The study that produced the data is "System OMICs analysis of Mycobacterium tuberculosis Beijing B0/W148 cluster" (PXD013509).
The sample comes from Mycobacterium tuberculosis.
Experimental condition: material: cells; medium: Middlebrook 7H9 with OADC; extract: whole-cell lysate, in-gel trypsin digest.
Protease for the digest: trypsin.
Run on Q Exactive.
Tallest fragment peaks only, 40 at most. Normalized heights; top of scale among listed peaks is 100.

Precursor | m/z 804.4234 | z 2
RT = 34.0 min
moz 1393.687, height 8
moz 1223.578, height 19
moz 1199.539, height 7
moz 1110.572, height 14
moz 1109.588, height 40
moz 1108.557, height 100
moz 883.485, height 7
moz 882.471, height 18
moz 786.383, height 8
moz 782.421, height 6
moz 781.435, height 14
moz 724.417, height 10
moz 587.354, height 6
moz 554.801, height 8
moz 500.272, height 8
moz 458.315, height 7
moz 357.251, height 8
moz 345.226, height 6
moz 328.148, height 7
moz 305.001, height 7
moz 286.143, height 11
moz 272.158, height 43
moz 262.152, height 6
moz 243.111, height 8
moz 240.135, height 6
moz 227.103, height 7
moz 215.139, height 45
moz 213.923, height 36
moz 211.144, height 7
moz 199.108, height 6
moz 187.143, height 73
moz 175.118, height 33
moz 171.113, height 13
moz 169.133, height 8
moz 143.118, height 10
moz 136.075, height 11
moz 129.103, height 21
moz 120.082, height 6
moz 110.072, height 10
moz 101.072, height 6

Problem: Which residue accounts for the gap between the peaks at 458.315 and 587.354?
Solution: The gap comes to 129.039. The residue that fits is glutamate (E), residue mass 129.043.

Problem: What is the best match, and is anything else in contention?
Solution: TLGLDPETGHEIVAR
Est. probability: 99%
Other possibilities: none

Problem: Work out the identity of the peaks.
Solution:
  175.118 y1+
  345.226 y3+
  458.315 y4+
  587.354 y5+
  724.417 y6+
  781.435 y7+
  882.471 y8+
  1108.557 y10+
  554.801 y10++
  1223.578 y11+
  1393.687 y13+
  215.139 b2+
  272.158 b3+
  500.272 b5+
  187.143 a2+
  143.118 internal LG-CO
  171.113 internal LG
  199.108 internal PE-CO
  227.103 internal PE
  328.148 internal PET
  110.072 imm. H

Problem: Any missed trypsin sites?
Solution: No missed sites.

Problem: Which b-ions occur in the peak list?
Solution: b2, b3 and b5.

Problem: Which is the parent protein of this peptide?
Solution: DNA topoisomerase 1 (topA, P9WG49), residues 710 to 724.

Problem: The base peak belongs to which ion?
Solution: For m/z 1108.557, the assignment is y10+: the last 10 residues (PETGHEIVAR), charge 1+.